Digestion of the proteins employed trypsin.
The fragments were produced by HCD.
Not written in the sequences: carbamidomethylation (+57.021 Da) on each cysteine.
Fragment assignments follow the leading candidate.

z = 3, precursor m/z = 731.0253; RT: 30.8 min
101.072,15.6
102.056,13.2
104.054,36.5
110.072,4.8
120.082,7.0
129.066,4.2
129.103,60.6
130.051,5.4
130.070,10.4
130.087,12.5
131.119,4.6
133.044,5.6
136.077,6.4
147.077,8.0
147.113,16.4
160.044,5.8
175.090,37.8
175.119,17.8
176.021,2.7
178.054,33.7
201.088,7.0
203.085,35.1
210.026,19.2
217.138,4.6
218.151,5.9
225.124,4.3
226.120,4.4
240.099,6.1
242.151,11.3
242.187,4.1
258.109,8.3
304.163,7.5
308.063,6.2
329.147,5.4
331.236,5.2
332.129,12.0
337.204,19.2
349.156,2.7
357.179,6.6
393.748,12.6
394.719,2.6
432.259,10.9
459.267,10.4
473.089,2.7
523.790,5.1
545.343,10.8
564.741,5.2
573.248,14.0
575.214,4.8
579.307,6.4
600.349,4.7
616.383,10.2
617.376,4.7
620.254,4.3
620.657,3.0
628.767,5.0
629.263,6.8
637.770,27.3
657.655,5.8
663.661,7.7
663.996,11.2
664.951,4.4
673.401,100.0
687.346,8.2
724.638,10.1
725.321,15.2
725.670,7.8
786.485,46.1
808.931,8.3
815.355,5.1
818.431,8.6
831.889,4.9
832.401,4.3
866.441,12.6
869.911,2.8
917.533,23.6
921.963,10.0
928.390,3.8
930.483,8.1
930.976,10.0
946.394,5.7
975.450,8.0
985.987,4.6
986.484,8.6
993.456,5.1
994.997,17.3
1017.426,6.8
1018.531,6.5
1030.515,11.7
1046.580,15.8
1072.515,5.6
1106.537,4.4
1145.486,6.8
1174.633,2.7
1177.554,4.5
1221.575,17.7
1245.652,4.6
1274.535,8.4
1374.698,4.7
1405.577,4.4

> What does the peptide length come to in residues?
It contains 19 residues.

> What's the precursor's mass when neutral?
That works out to 2190.054 Da: (m/z − 1.00728) × 3.

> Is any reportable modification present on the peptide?
Modifications to report: none.

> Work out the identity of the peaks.
ion	m/z
y1 +R	175.12
y2 +E	304.16
y3 +K	432.26
y4 +L	545.34
y5 +A	616.38
y6 +G	673.40
y6²⁺	337.20
y7 +I	786.49
y7²⁺	393.75
y8 +M	917.53
y8²⁺	459.27
y9 +E	1046.58
y9²⁺	523.79
y10 +Q	1174.63
y11 +A	1245.65
y12 +E	1374.70
y14²⁺ +NK	808.93
y15²⁺ +D	866.44
y16²⁺ +Q	930.48
y17²⁺ +E	995.00
y17³⁺	663.66
y18²⁺ +A	1030.52
y18³⁺	687.35
b2 +MA	203.09
b3 +E	332.13
b5 +QD	575.21
b8 +NKE	946.39
b9 +A	1017.43
b10 +Q	1145.49
b10²⁺	573.25
b11 +E	1274.54
b11²⁺	637.77
b12 +M	1405.58
y10-NH3²⁺	579.31
y16-NH3²⁺	921.96
y17-H2O²⁺	985.99
y17-NH3²⁺	986.48
b8-H2O	928.39
b10-NH3²⁺	564.74
b11-H2O²⁺	628.77
b11-NH3²⁺	629.26
b15-NH3²⁺	815.36
a2	175.09
internal GA	129.07
internal AE	201.09
internal EQ-H2O	240.10
internal IGA	242.15
internal LK	242.19
internal EQ	258.11
internal AEQ	329.15
imm Q	101.07
imm E	102.06
imm M	104.05
y17³⁺ isotope	664.00

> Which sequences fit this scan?
- MAEQDNKEAQEMIGALKER (firm, 99%)